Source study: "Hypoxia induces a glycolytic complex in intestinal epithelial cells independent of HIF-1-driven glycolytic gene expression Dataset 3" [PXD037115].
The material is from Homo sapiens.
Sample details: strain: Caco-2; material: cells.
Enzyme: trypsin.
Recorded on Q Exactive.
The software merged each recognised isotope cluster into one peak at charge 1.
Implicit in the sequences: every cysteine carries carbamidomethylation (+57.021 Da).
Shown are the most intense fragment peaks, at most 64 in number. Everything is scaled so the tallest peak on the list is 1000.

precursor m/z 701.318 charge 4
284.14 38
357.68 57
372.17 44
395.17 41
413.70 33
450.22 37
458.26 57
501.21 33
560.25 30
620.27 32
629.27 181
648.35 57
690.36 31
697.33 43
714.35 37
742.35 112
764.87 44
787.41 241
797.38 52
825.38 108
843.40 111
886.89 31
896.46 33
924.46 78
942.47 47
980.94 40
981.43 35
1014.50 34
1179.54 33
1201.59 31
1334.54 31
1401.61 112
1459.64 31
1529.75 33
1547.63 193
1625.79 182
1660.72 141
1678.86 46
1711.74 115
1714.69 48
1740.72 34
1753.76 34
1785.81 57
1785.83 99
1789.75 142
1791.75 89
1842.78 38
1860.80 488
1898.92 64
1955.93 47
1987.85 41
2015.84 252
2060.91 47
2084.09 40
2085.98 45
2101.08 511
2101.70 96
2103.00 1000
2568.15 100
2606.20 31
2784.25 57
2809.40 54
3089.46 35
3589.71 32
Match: AYHEQLTVAEITNACFEPANQMVK with a calcium ion in place of two protons (+37.947 Da) (unlocalised) (prob. 90%)
Species: Homo sapiens
Fragment annotation: 690.36 -> y6 | 787.41 -> y7 | 1547.63 -> y13 | 1660.72 -> y14 | 1789.75 -> y15 | 1860.80 -> y16 | 2060.91 -> y18 | 2568.15 -> y22 | 372.17 -> b3 | 501.21 -> b4 | 629.27 -> b5 | 742.35 -> b6 | 843.40 -> b7 | 942.47 -> b8 | 2015.84 -> b17 | 1842.78 -> y16-H2O | 825.38 -> b7-H2O | 924.46 -> b8-H2O | 714.35 -> a6 | 1987.85 -> a17 | 395.17 -> HEQ internal